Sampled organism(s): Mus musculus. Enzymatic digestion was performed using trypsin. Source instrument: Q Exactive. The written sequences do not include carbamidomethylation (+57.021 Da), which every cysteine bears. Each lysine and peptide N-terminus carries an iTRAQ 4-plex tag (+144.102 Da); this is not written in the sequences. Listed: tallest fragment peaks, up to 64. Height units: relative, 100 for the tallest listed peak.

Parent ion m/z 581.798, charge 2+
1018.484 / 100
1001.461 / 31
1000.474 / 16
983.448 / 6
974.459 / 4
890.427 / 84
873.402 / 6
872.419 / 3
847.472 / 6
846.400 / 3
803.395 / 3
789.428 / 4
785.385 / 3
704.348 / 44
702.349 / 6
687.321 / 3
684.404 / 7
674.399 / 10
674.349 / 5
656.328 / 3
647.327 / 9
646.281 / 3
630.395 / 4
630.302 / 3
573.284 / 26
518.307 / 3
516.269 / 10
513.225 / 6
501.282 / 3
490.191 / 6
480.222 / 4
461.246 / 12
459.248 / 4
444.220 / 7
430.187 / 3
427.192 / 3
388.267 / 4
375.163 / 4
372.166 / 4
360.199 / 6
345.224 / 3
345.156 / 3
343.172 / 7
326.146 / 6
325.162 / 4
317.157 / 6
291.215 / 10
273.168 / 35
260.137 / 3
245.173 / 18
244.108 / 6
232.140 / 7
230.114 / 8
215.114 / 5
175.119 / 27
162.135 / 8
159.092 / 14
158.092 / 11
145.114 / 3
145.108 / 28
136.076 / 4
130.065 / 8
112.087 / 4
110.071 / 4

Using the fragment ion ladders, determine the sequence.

At charge 2+, a precursor m/z of 581.798 gives a neutral mass of 1161.581 Da.

y ladder as read from the C-terminus, with water plus a proton (19.018) as the base:
y1 175.119: +156.101 = R
y2 232.140: +57.021 = G
y3 360.199: +128.059 = Q
y4 461.246: +101.047 = T
y5 647.327: +186.081 = W
y6 704.348: +57.021 = G
y7 890.427: +186.079 = W
Remainder from the last y ion to MH+: 272.16 = Q with the terminal +144.10

b ladder, starting at 1.007 for a proton, read from the N-terminus:
b1 273.168: +272.161 = Q with the terminal +144.10
b2 459.248: +186.080 = W
b3 516.269: +57.021 = G
b4 702.349: +186.080 = W
b5 803.395: +101.046 = T
What is left from the last b ion to MH+ less water: 341.18 = a stretch of undetermined residues

The spectrum matches QWGWTQGR, whose calculated mass is 1161.580 Da.

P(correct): 99%
Fragment annotation: {"175.119": "y1", "232.140": "y2", "360.199": "y3", "461.246": "y4", "647.327": "y5", "704.348": "y6", "890.427": "y7", "273.168": "b1", "459.248": "b2", "516.269": "b3", "702.349": "b4", "803.395": "b5", "158.092": "y1-NH3", "215.114": "y2-NH3", "343.172": "y3-NH3", "444.220": "y4-NH3", "630.302": "y5-NH3", "687.321": "y6-NH3", "872.419": "y7-H2O", "873.402": "y7-NH3", "785.385": "b5-H2O", "245.173": "a1", "674.349": "a4", "573.284": "p-NH3++", "230.114": "internal TQ", "244.108": "internal WG", "345.156": "internal GWT", "430.187": "internal WGW", "112.087": "immonium R-NH3", "159.092": "immonium W", "145.108": "whole tag"}